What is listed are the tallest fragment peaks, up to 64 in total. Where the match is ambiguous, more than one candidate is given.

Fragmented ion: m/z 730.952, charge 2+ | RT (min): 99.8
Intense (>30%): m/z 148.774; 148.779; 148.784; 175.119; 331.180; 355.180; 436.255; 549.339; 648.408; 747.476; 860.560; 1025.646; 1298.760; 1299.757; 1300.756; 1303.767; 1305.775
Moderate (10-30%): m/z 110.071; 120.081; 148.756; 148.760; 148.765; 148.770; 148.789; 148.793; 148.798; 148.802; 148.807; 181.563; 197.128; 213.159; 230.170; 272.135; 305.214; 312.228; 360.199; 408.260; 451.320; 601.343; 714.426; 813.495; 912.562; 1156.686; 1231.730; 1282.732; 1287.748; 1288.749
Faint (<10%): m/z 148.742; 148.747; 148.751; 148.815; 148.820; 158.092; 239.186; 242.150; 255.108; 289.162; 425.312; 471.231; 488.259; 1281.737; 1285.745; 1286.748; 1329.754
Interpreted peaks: 158.092 = y1-NH3 | 175.119 = y1 | 272.135 = y2-NH3 | 289.162 = y2 | 305.214 = intact tag | 312.228 = int. LVV | 360.199 = y3 | 408.260 = a1 | 425.312 = int. LVVL | 436.255 = b1 | 471.231 = y4-NH3 | 488.259 = y4 | 549.339 = b2 | 601.343 = y5 | 648.408 = b3 | 714.426 = y6 | 747.476 = b4 | 813.495 = y7 | 860.560 = b5 | 912.562 = y8 | 1025.646 = y9
Peptide call: [+304.2071]-MLVVLLQANR
Confidence: confident
Chemical formula: C59[13C]7H118N16[15N]2O16S
Theoretical neutral mass: 1459.8869 Da
Intensity explained: 31%
Backbone bonds with an ion: 9 of 9
Protein's organism: Homo sapiens
Observed mass: 1459.889 Da
Residues the ladder does not order: none

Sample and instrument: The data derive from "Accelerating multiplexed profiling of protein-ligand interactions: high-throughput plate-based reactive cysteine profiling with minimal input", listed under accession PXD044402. In terms of species, the sample is from Homo sapiens. Peptides were produced with trypsin as the protease. The mass spectrometer used was Orbitrap Eclipse, with HCD as the fragmentation method.